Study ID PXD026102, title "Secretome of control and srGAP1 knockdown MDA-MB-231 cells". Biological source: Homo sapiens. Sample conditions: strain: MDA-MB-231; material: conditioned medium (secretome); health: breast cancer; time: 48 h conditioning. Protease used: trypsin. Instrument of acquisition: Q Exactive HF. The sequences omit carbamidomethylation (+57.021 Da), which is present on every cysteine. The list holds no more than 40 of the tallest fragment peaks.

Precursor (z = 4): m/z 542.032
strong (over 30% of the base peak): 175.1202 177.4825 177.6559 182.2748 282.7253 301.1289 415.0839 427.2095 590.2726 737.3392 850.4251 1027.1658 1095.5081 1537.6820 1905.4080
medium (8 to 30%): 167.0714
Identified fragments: 175.12 -> y1, 301.13 -> internal YH, 427.21 -> y3, 590.27 -> y4, 737.34 -> y5, 850.43 -> y6, 1095.51 -> y8
Peptide call: QPDLFKDIINMLFYHDR 0.90
Protein's organism: Homo sapiens
Observed mass: 2164.099 Da